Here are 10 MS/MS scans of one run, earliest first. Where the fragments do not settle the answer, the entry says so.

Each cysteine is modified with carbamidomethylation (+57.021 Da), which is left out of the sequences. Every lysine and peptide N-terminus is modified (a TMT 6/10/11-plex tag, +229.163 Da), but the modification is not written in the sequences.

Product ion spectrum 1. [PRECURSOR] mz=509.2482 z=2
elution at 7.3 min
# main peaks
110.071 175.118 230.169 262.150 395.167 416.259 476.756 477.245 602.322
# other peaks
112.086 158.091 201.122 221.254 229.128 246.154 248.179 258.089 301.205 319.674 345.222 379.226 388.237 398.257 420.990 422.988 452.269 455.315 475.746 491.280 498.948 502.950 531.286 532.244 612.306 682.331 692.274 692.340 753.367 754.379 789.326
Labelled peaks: none made
Possible sequences: not identified

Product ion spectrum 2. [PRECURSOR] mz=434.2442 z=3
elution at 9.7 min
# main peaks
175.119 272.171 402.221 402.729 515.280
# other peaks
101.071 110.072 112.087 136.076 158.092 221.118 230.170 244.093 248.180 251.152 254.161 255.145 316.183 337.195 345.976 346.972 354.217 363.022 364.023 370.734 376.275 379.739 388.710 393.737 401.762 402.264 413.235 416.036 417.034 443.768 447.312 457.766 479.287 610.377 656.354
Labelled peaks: immonium Q at 101.071; immonium R-NH3 at 112.087; y1-NH3 at 158.092; y1 at 175.119; intact tag at 230.170; internal QD at 244.093; b2²⁺ at 251.152; y2-H2O at 254.161; y2-NH3 at 255.145; y2 at 272.171; b4²⁺ at 337.195; b5²⁺ at 393.737; b6²⁺ at 457.766; b7²⁺ at 515.280; b4-NH3 at 656.354
Possible sequences:
1. RDATLQDPR, 90%
Modified residues: only the fixed ones
Mass error: +0.7 ppm
Intensity explained: 56%
Cleavages seen: 6 of 8
Order not fixed by the main ion series: R1-D2, A3-T4

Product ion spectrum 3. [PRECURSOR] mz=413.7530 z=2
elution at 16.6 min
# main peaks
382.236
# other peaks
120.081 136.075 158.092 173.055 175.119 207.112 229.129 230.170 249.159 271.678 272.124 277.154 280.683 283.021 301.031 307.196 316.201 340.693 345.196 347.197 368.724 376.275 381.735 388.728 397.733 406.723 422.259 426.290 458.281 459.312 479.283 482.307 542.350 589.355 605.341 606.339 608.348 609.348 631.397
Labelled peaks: none made
Possible sequences: not identified

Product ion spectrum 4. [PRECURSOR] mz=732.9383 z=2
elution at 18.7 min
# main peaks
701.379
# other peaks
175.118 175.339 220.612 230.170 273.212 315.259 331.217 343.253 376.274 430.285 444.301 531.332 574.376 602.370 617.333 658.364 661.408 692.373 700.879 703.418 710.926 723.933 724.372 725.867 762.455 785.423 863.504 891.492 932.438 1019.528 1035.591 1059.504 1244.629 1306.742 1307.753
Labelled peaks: y1 at 175.118; intact tag at 230.170; a1 at 315.259; y2 at 331.217; b1 at 343.253; b2 at 430.285; a3 at 531.332; precursor-H2O²⁺ at 723.933; y6 at 1035.591
Possible sequences:
1. LSEKAM(ox)RR, 55%

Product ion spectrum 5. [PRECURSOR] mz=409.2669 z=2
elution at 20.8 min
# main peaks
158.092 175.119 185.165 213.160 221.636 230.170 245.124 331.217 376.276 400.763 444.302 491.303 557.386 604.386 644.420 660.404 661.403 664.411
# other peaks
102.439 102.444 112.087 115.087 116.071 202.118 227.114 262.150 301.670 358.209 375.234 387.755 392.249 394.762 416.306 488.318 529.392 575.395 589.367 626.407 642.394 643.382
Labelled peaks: none made
Possible sequences: no reliable match

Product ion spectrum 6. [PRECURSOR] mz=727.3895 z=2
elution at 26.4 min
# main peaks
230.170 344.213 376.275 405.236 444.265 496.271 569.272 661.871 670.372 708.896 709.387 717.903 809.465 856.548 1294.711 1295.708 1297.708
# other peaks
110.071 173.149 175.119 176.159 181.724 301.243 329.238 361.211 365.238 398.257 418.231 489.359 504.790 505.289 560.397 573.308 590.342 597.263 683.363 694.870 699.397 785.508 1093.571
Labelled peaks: intact tag at 230.170; b1 at 361.211; y1 at 376.275; b2 at 418.231; y8 at 1093.571
Possible sequences:
1. MGPAEYAEK, 25%

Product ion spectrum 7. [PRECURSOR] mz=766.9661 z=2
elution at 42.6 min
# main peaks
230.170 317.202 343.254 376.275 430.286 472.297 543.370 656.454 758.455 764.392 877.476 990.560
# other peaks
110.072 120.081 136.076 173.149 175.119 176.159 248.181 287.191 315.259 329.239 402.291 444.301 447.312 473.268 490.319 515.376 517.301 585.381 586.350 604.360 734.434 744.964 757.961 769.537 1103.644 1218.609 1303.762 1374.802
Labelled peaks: none made
Possible sequences: no peptide assigned

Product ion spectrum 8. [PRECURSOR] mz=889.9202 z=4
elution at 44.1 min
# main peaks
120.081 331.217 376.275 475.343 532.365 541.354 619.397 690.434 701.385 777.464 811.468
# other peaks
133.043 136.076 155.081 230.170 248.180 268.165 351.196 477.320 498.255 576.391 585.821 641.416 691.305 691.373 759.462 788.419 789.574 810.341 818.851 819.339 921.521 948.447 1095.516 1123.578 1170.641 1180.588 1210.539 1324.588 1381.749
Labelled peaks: none made
Possible sequences: unassigned

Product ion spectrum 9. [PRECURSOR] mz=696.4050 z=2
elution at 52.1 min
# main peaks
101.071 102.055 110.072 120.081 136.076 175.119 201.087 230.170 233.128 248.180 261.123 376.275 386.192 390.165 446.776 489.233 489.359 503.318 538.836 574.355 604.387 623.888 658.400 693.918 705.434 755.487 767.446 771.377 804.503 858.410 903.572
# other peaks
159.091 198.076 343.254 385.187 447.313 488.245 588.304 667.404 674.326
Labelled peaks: none made
Possible sequences: unassigned

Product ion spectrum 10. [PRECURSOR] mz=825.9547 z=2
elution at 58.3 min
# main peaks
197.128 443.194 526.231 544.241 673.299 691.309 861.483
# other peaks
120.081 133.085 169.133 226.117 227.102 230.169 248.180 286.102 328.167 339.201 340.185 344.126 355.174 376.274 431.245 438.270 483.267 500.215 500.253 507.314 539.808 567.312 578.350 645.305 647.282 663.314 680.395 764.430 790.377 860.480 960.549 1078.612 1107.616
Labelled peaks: none made
Possible sequences: unidentified

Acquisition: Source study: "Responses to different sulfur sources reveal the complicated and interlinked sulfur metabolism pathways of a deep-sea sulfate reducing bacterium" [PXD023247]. This one is from Oceanidesulfovibrio marinus. The sample: run type: fraction series; strain: CS1; material: cells. Protease for the digest: trypsin. Recorded with HCD fragmentation (instrument: Q Exactive Plus).